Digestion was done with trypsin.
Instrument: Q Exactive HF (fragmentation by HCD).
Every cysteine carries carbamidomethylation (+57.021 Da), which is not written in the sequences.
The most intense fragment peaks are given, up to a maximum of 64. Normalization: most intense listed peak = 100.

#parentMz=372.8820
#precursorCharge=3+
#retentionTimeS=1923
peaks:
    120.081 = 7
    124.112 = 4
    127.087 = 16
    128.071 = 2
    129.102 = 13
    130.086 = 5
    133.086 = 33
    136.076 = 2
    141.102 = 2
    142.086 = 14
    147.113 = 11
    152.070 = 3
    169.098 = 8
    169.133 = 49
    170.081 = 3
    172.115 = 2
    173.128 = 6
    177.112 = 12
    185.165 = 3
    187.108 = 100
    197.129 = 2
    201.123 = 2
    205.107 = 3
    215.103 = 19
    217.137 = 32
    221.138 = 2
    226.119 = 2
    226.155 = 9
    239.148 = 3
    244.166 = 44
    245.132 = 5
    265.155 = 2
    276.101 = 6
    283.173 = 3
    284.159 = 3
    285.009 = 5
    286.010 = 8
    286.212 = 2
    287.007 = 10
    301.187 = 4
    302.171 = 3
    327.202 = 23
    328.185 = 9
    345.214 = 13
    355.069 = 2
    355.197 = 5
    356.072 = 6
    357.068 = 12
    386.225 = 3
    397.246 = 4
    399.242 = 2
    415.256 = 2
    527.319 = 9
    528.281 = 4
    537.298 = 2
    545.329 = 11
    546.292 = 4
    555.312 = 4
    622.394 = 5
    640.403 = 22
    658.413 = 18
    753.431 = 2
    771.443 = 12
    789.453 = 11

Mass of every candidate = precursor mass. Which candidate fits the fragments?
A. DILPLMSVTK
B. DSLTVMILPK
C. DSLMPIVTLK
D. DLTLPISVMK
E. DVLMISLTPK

Final answer: E, DVLMISLTPK. The matched b and y ions number 1 for A, 3 for B, 1 for C, 1 for D and 8 for E.

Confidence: 0.99
Peak assignments: 187.11 [a2]; 244.17 [y2]; 217.14 [int. LM-CO]; 327.20 [y3-H2O]; 640.40 [y6-H2O]; 215.10 [b2]; 658.41 [y6]; 129.10 [y1-H2O]; 345.21 [y3]; 771.44 [y7-H2O]; 789.45 [y7]; 147.11 [y1]; 545.33 [y5]; 328.19 [b3]; 527.32 [y5-H2O]; 226.16 [y2-H2O]; 173.13 [int. IS-CO]; 245.13 [int. LM]; 130.09 [y1-NH3]; 302.17 [int. SLT]; 284.16 [int. SLT-H2O]; 386.23 [y7-H2O++]; 201.12 [int. IS]; 415.26 [int. ISLT]; 221.14 [y4-NH3++]